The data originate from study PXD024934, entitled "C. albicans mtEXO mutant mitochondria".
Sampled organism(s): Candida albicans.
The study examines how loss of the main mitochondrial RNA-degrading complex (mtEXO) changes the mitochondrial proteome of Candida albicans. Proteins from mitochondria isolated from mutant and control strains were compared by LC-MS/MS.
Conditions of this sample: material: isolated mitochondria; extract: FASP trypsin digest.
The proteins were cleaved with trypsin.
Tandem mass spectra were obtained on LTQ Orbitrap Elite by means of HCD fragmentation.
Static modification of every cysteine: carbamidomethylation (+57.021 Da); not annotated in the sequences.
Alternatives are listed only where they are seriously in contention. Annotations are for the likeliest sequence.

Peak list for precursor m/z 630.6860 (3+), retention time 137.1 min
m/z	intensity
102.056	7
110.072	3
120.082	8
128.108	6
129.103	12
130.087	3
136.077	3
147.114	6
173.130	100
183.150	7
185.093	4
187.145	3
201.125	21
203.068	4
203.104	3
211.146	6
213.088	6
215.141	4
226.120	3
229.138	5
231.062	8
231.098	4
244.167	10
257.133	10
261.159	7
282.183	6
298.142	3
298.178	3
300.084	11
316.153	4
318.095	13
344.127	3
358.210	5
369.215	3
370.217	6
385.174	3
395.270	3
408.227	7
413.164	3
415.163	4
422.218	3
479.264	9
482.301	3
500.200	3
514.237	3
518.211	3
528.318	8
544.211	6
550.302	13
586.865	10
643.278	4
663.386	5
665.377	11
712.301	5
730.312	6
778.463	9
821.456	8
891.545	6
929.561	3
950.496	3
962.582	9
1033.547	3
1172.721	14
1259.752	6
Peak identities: 147.11 -> y1 +K; 244.17 -> y2 +P; 358.21 -> y3 +N; 528.32 -> y5 +GI; 665.38 -> y6 +H; 778.46 -> y7 +L; 891.55 -> y8 +I; 962.58 -> y9 +A; 1172.72 -> y11 +PL; 586.87 -> y11^2+; 1259.75 -> y12 +S; 201.13 -> b2 +SI; 316.15 -> b3 +D; 518.21 -> b5 +DS; 129.10 -> y1-H2O; 130.09 -> y1-NH3; 298.14 -> b3-H2O; 413.16 -> b4-H2O; 500.20 -> b5-H2O; 173.13 -> a2; 183.15 -> PL-CO internal; 185.09 -> SP internal; 203.07 -> DS internal; 211.15 -> PL internal; 231.06 -> DD internal; 282.18 -> PLA internal; 298.18 -> LSP internal; 300.08 -> DDS-H2O internal; 318.10 -> DDS internal; 369.22 -> SPLA internal; 395.27 -> PLAI internal; 422.22 -> HGIN internal; 110.07 -> immonium H
Interpretation: SIDDSLSPLAILHGINPK, high, 99%
PTMs: none
Calculated mass: 1889.0258 Da
Mass error: +5.5 ppm
Bonds covered: 13 of 17
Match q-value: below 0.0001
Protein: Trans-hexaprenyltranstransferase (CAALFM_CR00570WA, A0A1D8PRR4)
Position in protein: 142-159
Observed mass: 1889.036 Da
Residues whose order the peaks leave open: S1-I2, D4-S5, P8-L9, G14-I15